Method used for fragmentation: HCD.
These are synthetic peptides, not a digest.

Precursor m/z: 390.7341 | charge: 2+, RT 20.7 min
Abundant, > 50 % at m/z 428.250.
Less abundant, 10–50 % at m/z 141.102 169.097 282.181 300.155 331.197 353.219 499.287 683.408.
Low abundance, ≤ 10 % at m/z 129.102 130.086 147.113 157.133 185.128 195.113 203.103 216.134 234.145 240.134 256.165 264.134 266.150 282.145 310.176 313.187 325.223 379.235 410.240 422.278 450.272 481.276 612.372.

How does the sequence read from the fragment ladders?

The neutral mass is 779.454 Da for the 2+ precursor at m/z 390.7341.

The y-ion series, read from the C-terminus, with a start of 19.018 (water plus a proton):
y1 147.113: +128.095 = K
y2 234.145: +87.032 = S
y3 331.197: +97.052 = P
y4 428.250: +97.053 = P
y5 499.287: +71.037 = A
y6 612.372: +113.085 = L/I
y7 683.408: +71.036 = A
Mass difference, last y ion to MH+: 97.05 = P

Stepping through the b ions from the N-terminus, beginning from a proton (1.007):
b2 169.097: +168.090 = a gap that fits A + P (order open)
b3 282.181: +113.084 = L/I
b4 353.219: +71.038 = A
b5 450.272: +97.053 = P
Interval from the last b ion to the full peptide (MH+ less H2O): 312.18 = residues left unassigned

The matching sequence is PALAPPSK, which has a calculated mass of 779.454 Da. The masses do not tell L from I, so that choice is not read from the ladders.

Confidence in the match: 99%
Fragment ions: 428.250: y4, 169.097: b2, 141.102: a2, 683.408: y7, 331.197: y3, 499.287: y5, 282.181: b3, 353.219: b4, 410.240: y4-H2O, 612.372: y6, 282.145: int PPS, 450.272: b5, 129.102: y1-H2O, 147.113: y1, 234.145: y2, 130.086: y1-NH3, 481.276: y5-H2O, 325.223: a4, 185.128: int AL, 313.187: y3-H2O, 195.113: int PP, 216.134: y2-H2O, 266.150: int APP, 256.165: int ALA, 157.133: int AL-CO, 379.235: int LAPP, 422.278: a5, 264.134: int PPS-H2O